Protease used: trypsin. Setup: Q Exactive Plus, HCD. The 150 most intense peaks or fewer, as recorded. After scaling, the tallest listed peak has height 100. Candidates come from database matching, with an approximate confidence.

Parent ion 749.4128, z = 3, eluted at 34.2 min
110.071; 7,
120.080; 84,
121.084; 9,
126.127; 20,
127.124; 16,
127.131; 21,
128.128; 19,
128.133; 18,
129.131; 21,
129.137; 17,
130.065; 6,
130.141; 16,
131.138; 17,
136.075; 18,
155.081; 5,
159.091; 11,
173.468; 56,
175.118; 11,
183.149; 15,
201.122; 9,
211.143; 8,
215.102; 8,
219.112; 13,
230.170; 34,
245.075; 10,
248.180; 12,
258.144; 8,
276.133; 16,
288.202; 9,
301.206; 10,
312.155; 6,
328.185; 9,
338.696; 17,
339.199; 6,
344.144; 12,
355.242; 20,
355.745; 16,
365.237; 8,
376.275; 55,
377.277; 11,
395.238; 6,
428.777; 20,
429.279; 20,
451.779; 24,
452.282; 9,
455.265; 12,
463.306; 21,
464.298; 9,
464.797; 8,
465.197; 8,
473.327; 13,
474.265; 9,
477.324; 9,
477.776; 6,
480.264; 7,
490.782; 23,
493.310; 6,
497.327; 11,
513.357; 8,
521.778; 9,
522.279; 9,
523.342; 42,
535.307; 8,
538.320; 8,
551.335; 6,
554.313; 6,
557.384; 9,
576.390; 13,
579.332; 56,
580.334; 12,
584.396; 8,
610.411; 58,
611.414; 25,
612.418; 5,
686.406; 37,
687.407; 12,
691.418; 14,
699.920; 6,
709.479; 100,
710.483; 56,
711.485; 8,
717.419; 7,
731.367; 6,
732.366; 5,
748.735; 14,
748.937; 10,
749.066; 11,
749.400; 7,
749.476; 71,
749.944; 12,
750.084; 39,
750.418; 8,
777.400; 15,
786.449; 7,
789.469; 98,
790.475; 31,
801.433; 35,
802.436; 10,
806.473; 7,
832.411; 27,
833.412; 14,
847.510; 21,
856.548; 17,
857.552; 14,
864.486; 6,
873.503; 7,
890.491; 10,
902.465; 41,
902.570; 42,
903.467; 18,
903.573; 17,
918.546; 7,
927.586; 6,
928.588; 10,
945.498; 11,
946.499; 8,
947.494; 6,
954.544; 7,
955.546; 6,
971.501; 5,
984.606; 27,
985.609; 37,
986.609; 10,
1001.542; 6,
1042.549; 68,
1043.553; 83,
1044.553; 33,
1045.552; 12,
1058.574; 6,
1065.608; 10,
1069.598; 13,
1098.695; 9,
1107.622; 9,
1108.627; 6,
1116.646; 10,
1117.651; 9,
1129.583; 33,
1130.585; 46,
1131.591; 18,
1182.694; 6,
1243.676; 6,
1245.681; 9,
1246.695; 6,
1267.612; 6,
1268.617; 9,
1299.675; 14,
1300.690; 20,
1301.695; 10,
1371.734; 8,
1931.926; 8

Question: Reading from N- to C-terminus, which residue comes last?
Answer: It is lysine (K).

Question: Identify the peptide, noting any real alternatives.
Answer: (+229.16)-SYVPIIVDEVTN(+0.98)YFK(+229.16)
Conf.: high, 99%

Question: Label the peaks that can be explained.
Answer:
ion	m/z
imm. F	120.080
imm. F isotope	121.084
reporter	126.127
reporter	127.124
reporter	127.131
reporter	128.128
reporter	128.133
reporter	129.131
reporter	129.137
reporter	130.141
reporter	131.138
imm. Y	136.075
intact tag	230.170
IVD internal	328.185
VDE internal	344.144
y1+	376.275
y1+ isotope	377.277
b2+	480.264
y2+	523.342
PIIVD internal	538.320
a3+	551.335
b3+	579.332
b3+ isotope	580.334
y3+	686.406
y3+ isotope	687.407
b5+	789.469
b5+ isotope	790.475
y4+	801.433
y4+ isotope	802.436
y6+	1001.542
b8+	1116.646
b8+ isotope	1117.651
y7+	1130.585
y7+ isotope	1131.591
b9+	1245.681
b9+ isotope	1246.695